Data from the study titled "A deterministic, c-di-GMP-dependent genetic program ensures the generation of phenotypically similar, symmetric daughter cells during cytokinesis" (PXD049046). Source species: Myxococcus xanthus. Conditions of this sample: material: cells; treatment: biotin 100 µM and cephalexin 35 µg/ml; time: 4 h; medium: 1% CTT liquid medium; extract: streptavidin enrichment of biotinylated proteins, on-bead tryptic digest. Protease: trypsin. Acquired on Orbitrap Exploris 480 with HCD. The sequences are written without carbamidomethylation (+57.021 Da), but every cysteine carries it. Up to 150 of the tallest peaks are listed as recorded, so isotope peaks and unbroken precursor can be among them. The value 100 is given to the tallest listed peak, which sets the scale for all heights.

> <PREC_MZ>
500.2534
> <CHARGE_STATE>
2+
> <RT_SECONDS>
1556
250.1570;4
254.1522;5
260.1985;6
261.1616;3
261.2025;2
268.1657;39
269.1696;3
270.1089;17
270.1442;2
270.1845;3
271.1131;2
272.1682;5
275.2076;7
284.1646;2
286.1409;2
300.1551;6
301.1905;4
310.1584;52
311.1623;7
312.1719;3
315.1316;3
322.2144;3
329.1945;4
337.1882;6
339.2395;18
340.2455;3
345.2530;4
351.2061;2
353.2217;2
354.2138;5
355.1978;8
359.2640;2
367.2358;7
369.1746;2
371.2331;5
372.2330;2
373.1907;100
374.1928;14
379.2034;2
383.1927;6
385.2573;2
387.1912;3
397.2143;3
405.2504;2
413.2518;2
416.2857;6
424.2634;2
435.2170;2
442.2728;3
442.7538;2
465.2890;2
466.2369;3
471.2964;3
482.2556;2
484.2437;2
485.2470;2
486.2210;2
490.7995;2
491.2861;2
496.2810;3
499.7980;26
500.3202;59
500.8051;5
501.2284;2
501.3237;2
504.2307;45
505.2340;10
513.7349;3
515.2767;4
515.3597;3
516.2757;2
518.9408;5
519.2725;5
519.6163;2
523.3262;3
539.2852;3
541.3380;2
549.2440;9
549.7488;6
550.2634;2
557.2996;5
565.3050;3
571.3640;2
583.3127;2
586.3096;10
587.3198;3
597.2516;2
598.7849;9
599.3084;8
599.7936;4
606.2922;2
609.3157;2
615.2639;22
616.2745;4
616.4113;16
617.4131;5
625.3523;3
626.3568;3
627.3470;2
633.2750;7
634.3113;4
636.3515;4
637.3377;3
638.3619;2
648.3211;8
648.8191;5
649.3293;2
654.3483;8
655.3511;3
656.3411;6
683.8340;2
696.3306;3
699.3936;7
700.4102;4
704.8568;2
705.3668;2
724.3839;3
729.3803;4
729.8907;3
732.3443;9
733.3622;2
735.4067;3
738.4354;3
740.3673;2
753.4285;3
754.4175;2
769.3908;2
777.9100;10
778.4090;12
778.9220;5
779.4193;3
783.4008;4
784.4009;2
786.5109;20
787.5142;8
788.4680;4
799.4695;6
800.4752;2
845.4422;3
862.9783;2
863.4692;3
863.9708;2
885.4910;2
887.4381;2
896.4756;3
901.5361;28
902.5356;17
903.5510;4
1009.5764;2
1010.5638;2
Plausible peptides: {"IPGVELDAEG": "about even"}
Labelled peaks:
250.1570,b3-18
268.1657,b3
269.1696,b3+i
339.2395,a4
340.2455,a4+i
367.2358,b4
486.2210,y5-18
496.2810,b5
504.2307,y5
505.2340,y5+i
615.2639,y6-18
633.2750,y6
724.3839,b7
732.3443,y7